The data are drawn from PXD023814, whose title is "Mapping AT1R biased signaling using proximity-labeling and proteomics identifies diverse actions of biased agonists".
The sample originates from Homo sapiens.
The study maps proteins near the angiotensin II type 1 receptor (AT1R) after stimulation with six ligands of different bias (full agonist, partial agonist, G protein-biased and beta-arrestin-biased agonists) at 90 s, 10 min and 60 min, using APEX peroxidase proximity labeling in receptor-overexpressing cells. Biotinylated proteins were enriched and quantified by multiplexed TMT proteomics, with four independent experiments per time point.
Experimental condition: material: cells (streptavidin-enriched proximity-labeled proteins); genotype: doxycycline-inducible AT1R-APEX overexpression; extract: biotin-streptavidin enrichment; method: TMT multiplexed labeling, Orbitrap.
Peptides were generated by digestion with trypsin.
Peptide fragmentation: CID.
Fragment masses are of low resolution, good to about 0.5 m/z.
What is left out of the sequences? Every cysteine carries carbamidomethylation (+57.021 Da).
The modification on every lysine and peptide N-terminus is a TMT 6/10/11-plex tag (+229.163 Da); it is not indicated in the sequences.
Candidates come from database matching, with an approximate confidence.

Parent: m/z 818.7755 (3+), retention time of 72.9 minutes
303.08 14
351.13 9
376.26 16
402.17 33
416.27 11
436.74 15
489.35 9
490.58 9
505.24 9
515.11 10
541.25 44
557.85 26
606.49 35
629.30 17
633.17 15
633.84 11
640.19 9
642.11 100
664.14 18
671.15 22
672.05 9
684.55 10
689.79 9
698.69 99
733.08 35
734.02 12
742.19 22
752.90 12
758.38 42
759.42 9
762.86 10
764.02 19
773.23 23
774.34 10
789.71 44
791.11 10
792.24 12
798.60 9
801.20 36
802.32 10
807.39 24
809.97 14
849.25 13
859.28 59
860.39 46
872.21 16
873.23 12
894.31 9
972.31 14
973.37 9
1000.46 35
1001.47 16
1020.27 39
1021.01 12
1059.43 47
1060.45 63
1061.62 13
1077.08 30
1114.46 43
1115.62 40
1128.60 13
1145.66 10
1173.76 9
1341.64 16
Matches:
  VELSDVQNPAISITENVLHF, probability 99%
Modifications: only the fixed ones
Calculated mass: 2453.3005 Da
Mass error: +1.7 ppm
Bond coverage: 12 of 19
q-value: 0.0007
Protein: Very-long-chain (3R)-3-hydroxyacyl-CoA dehydratase 3 (HACD3, Q9P035)
Protein's organism: Homo sapiens
Termini: one end was not made by the enzyme
Order not fixed by the main ion series: V1-D5, V6-Q7, P9-A10, H19-F20
Peak assignments:
303.08 14 y2
351.13 9 ?
376.26 16 ?
402.17 33 ?
416.27 11 y3
436.74 15 ?
489.35 9 ?
490.58 9 ?
505.24 9 ?
515.11 10 y4
541.25 44 ?
557.85 26 ?
606.49 35 ?
629.30 17 y5
633.17 15 ?
633.84 11 ?
640.19 9 b4-H2O
642.11 100 b10++
664.14 18 ?
671.15 22 ?
672.05 9 ?
684.55 10 ?
689.79 9 ?
698.69 99 b11++
733.08 35 b12-H2O++
734.02 12 ?
742.19 22 ?
752.90 12 ?
758.38 42 y6
759.42 9 y6 isotope
762.86 10 ?
764.02 19 ?
773.23 23 b5
774.34 10 b5 isotope
789.71 44 ?
791.11 10 ?
792.24 12 ?
798.60 9 b13++
801.20 36 ?
802.32 10 ?
807.39 24 ?
809.97 14 ?
849.25 13 ?
859.28 59 y7
860.39 46 ?
872.21 16 ?
873.23 12 ?
894.31 9 ?
972.31 14 y8
973.37 9 y8 isotope
1000.46 35 b7
1001.47 16 b7 isotope
1020.27 39 b17++
1021.01 12 ?
1059.43 47 y9
1060.45 63 ?
1061.62 13 ?
1077.08 30 b18++
1114.46 43 b8
1115.62 40 ?
1128.60 13 ?
1145.66 10 ?
1173.76 9 ?
1341.64 16 ?